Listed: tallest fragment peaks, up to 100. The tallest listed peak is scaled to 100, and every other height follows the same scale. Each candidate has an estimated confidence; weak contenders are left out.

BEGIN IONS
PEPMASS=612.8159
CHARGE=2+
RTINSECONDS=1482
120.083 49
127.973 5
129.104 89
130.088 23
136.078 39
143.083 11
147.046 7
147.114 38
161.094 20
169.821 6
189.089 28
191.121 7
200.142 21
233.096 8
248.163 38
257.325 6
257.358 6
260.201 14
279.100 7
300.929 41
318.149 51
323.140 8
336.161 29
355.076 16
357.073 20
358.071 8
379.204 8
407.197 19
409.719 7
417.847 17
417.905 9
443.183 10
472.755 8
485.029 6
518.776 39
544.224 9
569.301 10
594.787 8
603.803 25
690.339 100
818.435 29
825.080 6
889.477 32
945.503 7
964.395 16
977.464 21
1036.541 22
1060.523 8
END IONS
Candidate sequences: {"STFAKPSEETK": 0.99}
Modifications: none; Calculated mass: 1223.6034 Da; Share of listed intensity explained: 67%; Bonds covered: 7 of 10; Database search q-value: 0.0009; Source protein: Nuclease SbcCD subunit C (RAK27_05725, A0AAW9JS82); Order taken from the database: P6-E9
Marked peaks: y6 (690.34), y1-H2O (129.10), b3-H2O (318.15), immonium F (120.08), y9(2+) (518.78), y1 (147.11), y2 (248.16), y8 (889.48), b3 (336.16), y7 (818.44), b2 (189.09), y1-NH3 (130.09), y9 (1036.54), b9 (977.46), int. AK (200.14), a2 (161.09), b4 (407.20), int. PSEE (443.18), y10(2+) (569.30), a4 (379.20), y7(2+) (409.72)

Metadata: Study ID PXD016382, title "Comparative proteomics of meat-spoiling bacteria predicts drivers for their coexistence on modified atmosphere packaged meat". The peptides come from proteins digested with trypsin. The measurements used Q Exactive HF-X as the mass spectrometer and HCD for fragmentation.